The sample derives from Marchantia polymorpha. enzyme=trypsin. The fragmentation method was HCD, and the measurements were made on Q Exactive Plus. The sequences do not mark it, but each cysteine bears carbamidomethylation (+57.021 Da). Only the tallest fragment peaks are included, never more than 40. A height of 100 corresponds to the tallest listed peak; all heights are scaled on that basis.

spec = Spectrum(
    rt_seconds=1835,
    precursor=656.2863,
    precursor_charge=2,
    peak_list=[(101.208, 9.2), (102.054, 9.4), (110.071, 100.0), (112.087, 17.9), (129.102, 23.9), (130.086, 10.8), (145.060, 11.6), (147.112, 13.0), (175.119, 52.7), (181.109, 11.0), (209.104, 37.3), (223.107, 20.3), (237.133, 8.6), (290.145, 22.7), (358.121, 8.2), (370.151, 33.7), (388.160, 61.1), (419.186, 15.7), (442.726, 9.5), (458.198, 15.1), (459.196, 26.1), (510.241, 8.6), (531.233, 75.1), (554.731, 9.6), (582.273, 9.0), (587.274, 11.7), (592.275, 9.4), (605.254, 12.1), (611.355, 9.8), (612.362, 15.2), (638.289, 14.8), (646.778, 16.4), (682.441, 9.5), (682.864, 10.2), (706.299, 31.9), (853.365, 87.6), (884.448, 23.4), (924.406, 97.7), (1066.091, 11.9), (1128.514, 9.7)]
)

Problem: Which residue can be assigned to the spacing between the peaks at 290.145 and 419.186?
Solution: Taking the difference yields 129.041, in agreement with glutamate (E), residue mass 129.043.

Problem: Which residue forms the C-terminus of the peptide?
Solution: Arginine [R].

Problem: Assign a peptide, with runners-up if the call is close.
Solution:
  SYHAFTADEDR, almost certain

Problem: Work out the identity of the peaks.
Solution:
- y1, 175.119
- y2, 290.145
- y3, 419.186
- y5, 605.254
- y6, 706.299
- y7, 853.365
- y8, 924.406
- y9++, 531.233
- b3, 388.160
- b4, 459.196
- b3-H2O, 370.151
- a2, 223.107
- int HA-CO, 181.109
- int HA, 209.104
- imm. E, 102.054
- imm. H, 110.071
- imm. R-NH3, 112.087

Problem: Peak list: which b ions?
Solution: b3 and b4.

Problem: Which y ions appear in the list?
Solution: y1, y2, y3, y5, y6, y7, y8 and y9.

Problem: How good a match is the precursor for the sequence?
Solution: We calculate m/z 656.2836, so the error is +4.0 ppm.

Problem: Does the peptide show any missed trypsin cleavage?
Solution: None.